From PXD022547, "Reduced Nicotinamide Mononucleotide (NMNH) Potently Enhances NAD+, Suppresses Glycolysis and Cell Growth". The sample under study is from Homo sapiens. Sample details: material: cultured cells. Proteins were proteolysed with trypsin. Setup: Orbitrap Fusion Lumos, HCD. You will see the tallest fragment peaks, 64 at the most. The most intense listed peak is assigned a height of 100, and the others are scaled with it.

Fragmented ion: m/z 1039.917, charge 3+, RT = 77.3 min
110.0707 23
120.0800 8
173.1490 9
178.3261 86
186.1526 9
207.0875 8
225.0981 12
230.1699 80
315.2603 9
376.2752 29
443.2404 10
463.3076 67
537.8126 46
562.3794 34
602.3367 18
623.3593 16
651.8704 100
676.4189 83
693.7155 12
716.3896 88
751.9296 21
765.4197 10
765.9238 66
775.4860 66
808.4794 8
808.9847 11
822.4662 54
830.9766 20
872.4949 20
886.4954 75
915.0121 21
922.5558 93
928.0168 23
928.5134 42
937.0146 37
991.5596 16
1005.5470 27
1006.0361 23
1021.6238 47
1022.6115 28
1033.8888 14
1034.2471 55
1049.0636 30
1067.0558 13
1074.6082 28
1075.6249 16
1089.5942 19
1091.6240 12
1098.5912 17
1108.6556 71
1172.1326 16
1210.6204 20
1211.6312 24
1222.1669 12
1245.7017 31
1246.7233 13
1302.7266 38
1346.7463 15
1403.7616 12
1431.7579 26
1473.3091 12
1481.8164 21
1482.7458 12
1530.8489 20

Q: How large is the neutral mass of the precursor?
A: Take the m/z, subtract 1.00728, multiply what remains by 3, and you get 3116.729 Da.

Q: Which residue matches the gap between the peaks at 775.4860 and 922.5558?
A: Gap 147.0698: phenylalanine (F), residue mass 147.0684.

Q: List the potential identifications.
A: (+229.16)-SGVEK(+229.16)DLDEVLQTHSVFVNVSK(+229.16) (almost certain)

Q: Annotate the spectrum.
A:
376.2752 → y(1)
463.3076 → y(2)
562.3794 → y(3)
676.4189 → y(4)
775.4860 → y(5)
922.5558 → y(6)
1021.6238 → y(7)
1108.6556 → y(8)
623.3593 → y(9)++
602.3367 → b(4)
537.8126 → b(6)++
1302.7266 → b(8)
651.8704 → b(8)++
716.3896 → b(9)++
1530.8489 → b(10)
765.9238 → b(10)++
822.4662 → b(11)++
886.4954 → b(12)++
937.0146 → b(13)++
1005.5470 → b(14)++
1049.0636 → b(15)++
1098.5912 → b(16)++
1172.1326 → b(17)++
1091.6240 → y(8)-NH3
928.0168 → b(13)-H2O++
928.5134 → b(13)-NH3++
1089.5942 → b(16)-H2O++
1034.2471 → prec-NH3+++
207.0875 → int. HS-H2O
225.0981 → int. HS
110.0707 → immonium H
120.0800 → immonium F
230.1699 → whole tag

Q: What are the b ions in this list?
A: b4, b6, b8, b9, b10, b11, b12, b13, b14, b15, b16 and b17.

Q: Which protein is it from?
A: Ribosome maturation protein SBDS (SBDS, Q9Y3A5), residues 41 to 62.